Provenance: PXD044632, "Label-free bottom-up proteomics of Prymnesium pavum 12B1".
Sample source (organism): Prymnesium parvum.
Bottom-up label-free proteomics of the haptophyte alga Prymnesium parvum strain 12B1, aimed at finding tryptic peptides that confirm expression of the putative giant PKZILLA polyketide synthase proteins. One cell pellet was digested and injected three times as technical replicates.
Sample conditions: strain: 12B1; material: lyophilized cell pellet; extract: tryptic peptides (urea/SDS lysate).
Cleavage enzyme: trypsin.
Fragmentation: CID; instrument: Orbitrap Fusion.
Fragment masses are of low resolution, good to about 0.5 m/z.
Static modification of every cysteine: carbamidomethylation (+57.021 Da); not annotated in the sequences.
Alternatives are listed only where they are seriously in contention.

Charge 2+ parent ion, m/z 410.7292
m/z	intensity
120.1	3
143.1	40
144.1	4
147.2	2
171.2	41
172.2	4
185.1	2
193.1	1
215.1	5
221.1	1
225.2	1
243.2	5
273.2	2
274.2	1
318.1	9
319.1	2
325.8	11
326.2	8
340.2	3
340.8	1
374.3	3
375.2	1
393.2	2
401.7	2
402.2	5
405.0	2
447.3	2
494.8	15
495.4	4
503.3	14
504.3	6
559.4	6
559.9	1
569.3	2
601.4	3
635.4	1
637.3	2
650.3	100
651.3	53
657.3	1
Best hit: GLFENLK
Estimated probability: 95%
Alternatives: none in contention
Modifications: none; Elemental formula: C38H61N9O11; Explained intensity: 77%; Protein: Peptidyl-prolyl cis-trans isomerase (AB1Y20_008354, A0AB34ITC5); Location: 2-8; Order not fixed by the main ion series: G1-L2, N5-L6
Matched peaks: 650.3 [y5]; 651.3 [y5 iso1]; 171.2 [b2]; 143.1 [a2]; 503.3 [y4]; 325.8 [y5^2]; 318.1 [b3]; 504.3 [y4 iso1]; 374.3 [y3]; 120.1 [F immonium]; 147.2 [y1]; 401.7 [p-18^2]; 447.3 [b4]